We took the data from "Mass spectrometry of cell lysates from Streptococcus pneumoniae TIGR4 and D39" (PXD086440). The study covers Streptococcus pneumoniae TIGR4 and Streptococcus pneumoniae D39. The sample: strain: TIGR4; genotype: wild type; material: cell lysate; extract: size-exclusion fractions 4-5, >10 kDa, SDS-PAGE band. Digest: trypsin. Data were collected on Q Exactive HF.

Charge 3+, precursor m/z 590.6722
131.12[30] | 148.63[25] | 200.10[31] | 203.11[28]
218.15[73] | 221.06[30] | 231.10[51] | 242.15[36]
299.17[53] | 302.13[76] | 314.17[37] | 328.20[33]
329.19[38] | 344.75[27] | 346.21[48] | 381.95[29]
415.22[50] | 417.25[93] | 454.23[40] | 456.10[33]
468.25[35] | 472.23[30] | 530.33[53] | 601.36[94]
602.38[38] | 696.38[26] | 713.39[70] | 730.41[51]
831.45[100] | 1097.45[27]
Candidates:
#1 IQGITAEILTEALAQAK [very strong, 99%]
Chemical formula: C78H136N20O26; Theoretical neutral mass: 1768.9935 Da; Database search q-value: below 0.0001; Protein: Polyribonucleotide nucleotidyltransferase (pnp, Q04LT4); Location: 514-530; Measured neutral mass: 1768.995 Da; Residues the ladder does not order: I1-Q2, I4-E7, A16-K17
Ions assigned: y8 at 831.45; y6 at 601.36; y4 at 417.25; int. TAE at 302.13; y2 at 218.15; b7 at 713.39; b3 at 299.17; y5 at 530.33; y7 at 730.41; int. TE at 231.10; int. ITAE at 415.22; y3 at 346.21; int. AEI at 314.17; b2 at 242.15; y3-H2O at 328.20; int. AQ at 200.10